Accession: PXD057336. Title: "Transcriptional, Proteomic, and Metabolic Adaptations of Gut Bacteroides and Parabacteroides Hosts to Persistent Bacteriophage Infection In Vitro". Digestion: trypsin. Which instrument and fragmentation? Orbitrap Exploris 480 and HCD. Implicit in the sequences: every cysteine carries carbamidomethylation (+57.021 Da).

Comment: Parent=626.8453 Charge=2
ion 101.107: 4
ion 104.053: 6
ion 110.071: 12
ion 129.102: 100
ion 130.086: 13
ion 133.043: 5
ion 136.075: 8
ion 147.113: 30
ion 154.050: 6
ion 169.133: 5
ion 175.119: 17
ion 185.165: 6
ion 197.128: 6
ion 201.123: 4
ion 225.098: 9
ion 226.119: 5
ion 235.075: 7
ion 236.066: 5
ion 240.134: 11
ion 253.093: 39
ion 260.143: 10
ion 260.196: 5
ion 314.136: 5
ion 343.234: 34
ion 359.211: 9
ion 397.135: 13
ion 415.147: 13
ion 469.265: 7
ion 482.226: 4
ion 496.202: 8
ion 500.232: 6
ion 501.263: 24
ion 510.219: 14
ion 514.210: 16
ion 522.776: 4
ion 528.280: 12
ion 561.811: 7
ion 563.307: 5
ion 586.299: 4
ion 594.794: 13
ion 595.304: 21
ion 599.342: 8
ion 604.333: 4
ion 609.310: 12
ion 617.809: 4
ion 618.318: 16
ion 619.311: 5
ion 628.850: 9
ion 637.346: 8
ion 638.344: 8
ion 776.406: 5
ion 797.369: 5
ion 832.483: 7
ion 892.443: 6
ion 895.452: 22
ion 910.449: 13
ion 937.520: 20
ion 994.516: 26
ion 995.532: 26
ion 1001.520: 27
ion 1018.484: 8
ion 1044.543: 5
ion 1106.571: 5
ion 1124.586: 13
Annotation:
* 147.113 = y1 +K
* 343.234 = y3 +PV
* 832.483 = y8
* 995.532 = y9 +Y
* 1124.586 = y10 +E
* 797.369 = b7
* 910.449 = b8 +I
* 1106.571 = b10 +PV
* 129.102 = y1-H2O
* 130.086 = y1-NH3
* 240.134 = b2-H2O
* 892.443 = b8-H2O
* 101.107 = a1
* 136.075 = Imm-Y
Best hit: KEYSSTTIPVK
Assignment confidence: 99%
Calculated monoisotopic mass: 1251.6711 Da
Matched intensity: 35%
Cleavages seen: 6 of 10
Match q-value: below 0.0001
Measured neutral mass: 1251.676 Da
Stretches of unproven order: S4-T7, P9-V10
Another precursor seems to contribute: MKVYQTNEIK, 2+, precursor 627.33. Ions: b2 260.143, y2 260.196, b3 359.211, y5 604.333, y7 895.452, y8 994.516